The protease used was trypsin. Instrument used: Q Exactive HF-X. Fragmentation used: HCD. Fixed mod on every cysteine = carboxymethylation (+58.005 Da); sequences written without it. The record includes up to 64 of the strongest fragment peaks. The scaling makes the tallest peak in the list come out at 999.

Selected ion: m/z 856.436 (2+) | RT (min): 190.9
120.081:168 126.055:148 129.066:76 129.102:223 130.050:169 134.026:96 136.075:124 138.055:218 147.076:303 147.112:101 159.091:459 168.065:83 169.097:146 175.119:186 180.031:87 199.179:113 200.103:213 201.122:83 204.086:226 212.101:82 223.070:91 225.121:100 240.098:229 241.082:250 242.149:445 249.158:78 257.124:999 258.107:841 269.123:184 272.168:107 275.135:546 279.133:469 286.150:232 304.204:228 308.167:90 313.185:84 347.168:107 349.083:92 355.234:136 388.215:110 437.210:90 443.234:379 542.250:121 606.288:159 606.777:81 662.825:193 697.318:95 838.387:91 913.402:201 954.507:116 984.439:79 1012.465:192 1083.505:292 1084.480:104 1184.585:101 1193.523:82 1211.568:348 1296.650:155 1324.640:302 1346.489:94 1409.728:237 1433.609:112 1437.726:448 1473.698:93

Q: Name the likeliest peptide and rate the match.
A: ERPGEQSEVAQLIQQ
How sure: very high, 98%

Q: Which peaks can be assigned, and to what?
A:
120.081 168 none
126.055 148 none
129.066 76 y1-18
129.102 223 none
130.050 169 y1-17
134.026 96 none
136.075 124 none
138.055 218 none
147.076 303 y1
147.112 101 none
159.091 459 none
168.065 83 none
169.097 146 none
175.119 186 none
180.031 87 none
199.179 113 none
200.103 213 none
201.122 83 none
204.086 226 none
212.101 82 none
223.070 91 none
225.121 100 none
240.098 229 none
241.082 250 none
242.149 445 none
249.158 78 none
257.124 999 y2-18
258.107 841 y2-17
269.123 184 b2-17
272.168 107 none
275.135 546 y2
279.133 469 none
286.150 232 b2
304.204 228 none
308.167 90 none
313.185 84 int AQL
347.168 107 none
349.083 92 none
355.234 136 int QLI
388.215 110 y3
437.210 90 none
443.234 379 none
542.250 121 b10^2
606.288 159 b11^2
606.777 81 none
662.825 193 b12^2
697.318 95 b6
838.387 91 none
913.402 201 b8
954.507 116 none
984.439 79 none
1012.465 192 b9
1083.505 292 b10
1084.480 104 none
1184.585 101 none
1193.523 82 none
1211.568 348 b11
1296.650 155 a12
1324.640 302 b12
1346.489 94 none
1409.728 237 a13
1433.609 112 none
1437.726 448 b13
1473.698 93 none

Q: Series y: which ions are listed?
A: y1, y2 and y3.

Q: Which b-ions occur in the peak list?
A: b2, b6, b8, b9, b10, b11, b12 and b13.

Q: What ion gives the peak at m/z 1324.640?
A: That peak, m/z 1324.640, is b12: the first 12 residues (ERPGEQSEVAQL), charge 1+.

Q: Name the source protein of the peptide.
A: Neurabin-2 (Ppp1r9b, Q6R891, Mus musculus), residues 583 to 597 (other genes whose proteins hold it: 1).